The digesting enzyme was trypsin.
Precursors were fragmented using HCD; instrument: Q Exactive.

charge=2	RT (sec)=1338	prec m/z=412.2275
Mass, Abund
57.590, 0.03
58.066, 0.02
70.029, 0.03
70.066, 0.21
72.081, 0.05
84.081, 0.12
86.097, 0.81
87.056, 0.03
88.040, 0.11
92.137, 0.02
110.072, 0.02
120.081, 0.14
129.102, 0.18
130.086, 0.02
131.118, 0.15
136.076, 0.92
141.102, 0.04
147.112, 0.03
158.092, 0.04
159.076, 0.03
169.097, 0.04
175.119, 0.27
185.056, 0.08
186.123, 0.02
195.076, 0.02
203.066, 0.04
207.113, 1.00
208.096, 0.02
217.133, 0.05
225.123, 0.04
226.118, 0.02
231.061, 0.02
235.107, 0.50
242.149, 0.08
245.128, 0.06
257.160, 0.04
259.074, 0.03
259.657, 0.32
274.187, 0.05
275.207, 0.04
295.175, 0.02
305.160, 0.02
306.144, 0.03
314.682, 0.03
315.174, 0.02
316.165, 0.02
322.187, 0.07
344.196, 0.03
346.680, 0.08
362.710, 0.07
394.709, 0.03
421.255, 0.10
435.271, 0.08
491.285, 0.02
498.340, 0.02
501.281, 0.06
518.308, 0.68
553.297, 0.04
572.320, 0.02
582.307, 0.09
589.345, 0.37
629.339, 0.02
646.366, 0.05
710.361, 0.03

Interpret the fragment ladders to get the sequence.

Precursor record: m/z 412.2275 | charge 2+ | neutral mass 822.440 Da.

y ladder, starting at 19.018 for water plus a proton, read from the C-terminus:
y1 175.119: +156.101 = R
y2 274.187: +99.068 = V
y3 421.255: +147.068 = F
y4 518.308: +97.053 = P
y5 589.345: +71.037 = A
The last y ion falls 234.10 short of MH+, which corresponds to tentatively A + Y, or F + S, or H + P, order unknown

b-ion series, N-terminus onward, starting at 1.007 (a proton):
b2 235.107: +234.100 = tentatively A + Y, or F + S, or H + P, order unknown
b3 306.144: +71.037 = A

The steps fix (234.100 Da)APFVR, where a mass stands for residues that they leave open.

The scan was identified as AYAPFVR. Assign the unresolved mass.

234.100 Da is AY, whose residues add up to 234.100.
The whole peptide comes to 822.439 Da, against 822.440 measured.

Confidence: near certain, 99%
What each peak is: 70.066 = imm P | 72.081 = imm V | 120.081 = imm F | 136.076 = imm Y | 141.102 = int. AP-CO | 158.092 = y_1-NH3 | 169.097 = int. AP | 175.119 = y_1 | 207.113 = a_2 | 217.133 = int. PF-CO | 235.107 = b_2 | 245.128 = int. PF | 257.160 = y_2-NH3 | 259.657 = y_4²⁺ | 274.187 = y_2 | 295.175 = y_5²⁺ | 306.144 = b_3 | 316.165 = int. APF | 344.196 = int. PFV | 421.255 = y_3 | 501.281 = y_4-NH3 | 518.308 = y_4 | 572.320 = y_5-NH3 | 589.345 = y_5